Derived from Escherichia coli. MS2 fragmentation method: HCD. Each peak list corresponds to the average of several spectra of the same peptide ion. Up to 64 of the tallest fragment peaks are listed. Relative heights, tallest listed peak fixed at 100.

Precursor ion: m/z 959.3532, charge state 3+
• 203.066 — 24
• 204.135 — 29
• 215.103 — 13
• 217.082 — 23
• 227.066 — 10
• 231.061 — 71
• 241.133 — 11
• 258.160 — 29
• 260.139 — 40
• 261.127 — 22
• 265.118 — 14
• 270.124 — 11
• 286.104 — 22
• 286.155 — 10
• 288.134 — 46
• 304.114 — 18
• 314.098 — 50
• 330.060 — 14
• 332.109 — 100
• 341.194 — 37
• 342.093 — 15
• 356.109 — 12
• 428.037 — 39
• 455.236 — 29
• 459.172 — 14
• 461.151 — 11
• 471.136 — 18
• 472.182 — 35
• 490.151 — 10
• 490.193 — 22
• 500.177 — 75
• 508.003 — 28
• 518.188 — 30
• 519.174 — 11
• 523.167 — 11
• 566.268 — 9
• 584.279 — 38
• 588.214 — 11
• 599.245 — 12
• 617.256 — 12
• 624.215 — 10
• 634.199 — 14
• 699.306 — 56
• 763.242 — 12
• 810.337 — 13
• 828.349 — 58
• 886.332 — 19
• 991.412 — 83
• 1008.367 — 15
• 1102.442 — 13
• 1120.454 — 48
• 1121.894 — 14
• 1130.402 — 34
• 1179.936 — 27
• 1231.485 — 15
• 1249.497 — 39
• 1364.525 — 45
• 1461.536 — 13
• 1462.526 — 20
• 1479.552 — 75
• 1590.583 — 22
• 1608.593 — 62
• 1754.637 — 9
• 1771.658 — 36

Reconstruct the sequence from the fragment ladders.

The precursor ion (m/z 959.3532, charge 3+) has a neutral mass of 2875.038 Da.

y ions: C-terminus first, starting mass water plus a proton (19.018):
y2 204.135: +185.117 = a gap that could be G + K
y3 341.194: +137.059 = H
y4 455.236: +114.042 = N
y5 584.279: +129.043 = E
y6 699.306: +115.027 = D
y7 828.349: +129.043 = E
y8 991.412: +163.063 = Y
y9 1120.454: +129.042 = E
y10 1249.497: +129.043 = E
y11 1364.525: +115.028 = D
y12 1479.552: +115.027 = D
y13 1608.593: +129.041 = E
y14 1771.658: +163.065 = Y
Final y -> MH+: 1104.39 = a gap, not read here

b series from the N-terminal end, starting value H+ (1.007):
b2 231.061: +230.054 = a gap consistent with D + D
b3 332.109: +101.048 = T
b4 518.188: +186.079 = W
b5 617.256: +99.068 = V

Given the precursor mass, the b ion at 617.256 and the y ion at 1771.658 break bonds that are 488.14 apart: a gap, not read here

Result: <230.054>TWV<488.14>YEDDEEYEDENH<185.117>, incomplete where a mass is shown.

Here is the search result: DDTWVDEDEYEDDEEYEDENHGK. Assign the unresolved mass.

The gap of 230.054 is DD, calculated 230.054.
The gap of 488.14 is DEDE, calculated 488.139.
The gap of 185.117 is GK, calculated 185.116.
Total: 2875.038 Da calculated, 2875.038 Da from the precursor.

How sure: firm
Explained peaks: 203.066 a2 | 204.135 y2 | 215.103 int. VD | 217.082 int. DT | 231.061 b2 | 258.160 int. WV-CO | 260.139 int. TW-CO | 270.124 int. TW-H2O | 286.155 int. WV | 288.134 int. TW | 304.114 a3 | 314.098 b3-H2O | 332.109 b3 | 341.194 y3 | 455.236 y4 | 459.172 int. VDED | 490.193 a4 | 500.177 b4-H2O | 518.188 b4 | 523.167 int. YEDD | 566.268 y5-H2O | 584.279 y5 | 599.245 b5-H2O | 617.256 b5 | 699.306 y6 | 810.337 y7-H2O | 828.349 y7 | 886.332 y14^2+ | 991.412 y8 | 1008.367 y16^2+ | 1102.442 y9-H2O | 1120.454 y9 | 1121.894 y18-NH3^2+ | 1130.402 y18^2+ | 1179.936 y19^2+ | 1231.485 y10-H2O | 1249.497 y10 | 1364.525 y11 | 1461.536 y12-H2O | 1462.526 y12-NH3 | 1479.552 y12 | 1590.583 y13-H2O | 1608.593 y13 | 1754.637 y14-NH3 | 1771.658 y14